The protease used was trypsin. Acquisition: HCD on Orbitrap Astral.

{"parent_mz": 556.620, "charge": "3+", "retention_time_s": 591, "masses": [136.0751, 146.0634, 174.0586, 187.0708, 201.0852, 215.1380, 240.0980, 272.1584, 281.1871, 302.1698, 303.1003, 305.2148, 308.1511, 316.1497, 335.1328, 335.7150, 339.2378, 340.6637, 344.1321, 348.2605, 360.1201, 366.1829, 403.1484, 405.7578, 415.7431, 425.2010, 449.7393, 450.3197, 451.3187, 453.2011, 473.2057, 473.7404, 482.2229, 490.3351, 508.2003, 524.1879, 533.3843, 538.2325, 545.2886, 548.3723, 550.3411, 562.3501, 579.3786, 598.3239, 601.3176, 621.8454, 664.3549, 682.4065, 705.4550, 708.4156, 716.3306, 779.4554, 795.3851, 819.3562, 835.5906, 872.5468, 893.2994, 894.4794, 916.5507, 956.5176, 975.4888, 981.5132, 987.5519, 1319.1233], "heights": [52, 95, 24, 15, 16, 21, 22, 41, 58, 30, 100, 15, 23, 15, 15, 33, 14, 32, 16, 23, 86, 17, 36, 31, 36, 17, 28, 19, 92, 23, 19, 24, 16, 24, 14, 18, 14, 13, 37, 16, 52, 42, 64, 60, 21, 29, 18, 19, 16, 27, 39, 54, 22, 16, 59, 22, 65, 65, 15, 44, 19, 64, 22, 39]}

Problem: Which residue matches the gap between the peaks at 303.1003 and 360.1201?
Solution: A difference of 57.0198 is observed; it matches glycine (G), residue mass 57.0215.

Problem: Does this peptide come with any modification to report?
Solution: Yes, it has acetylation on the N-terminus and a TMTpro tag on K12.

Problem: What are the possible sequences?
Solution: (ac)-MEGLTLSDAEQK(tmtpro) (almost certain, 99%)

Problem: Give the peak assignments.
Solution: 146.0634 a1, 174.0586 b1, 272.1584 internal GLT, 302.1698 internal TLS, 303.1003 b2, 305.2148 intact tag, 316.1497 internal LSD, 360.1201 b3, 451.3187 y1, 473.2057 b4, 562.3501 y2-NH3, 579.3786 y2, 598.3239 y8²⁺, 708.4156 y3, 779.4554 y4, 894.4794 y5, 981.5132 y6

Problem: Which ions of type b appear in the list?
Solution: b1, b2, b3 and b4.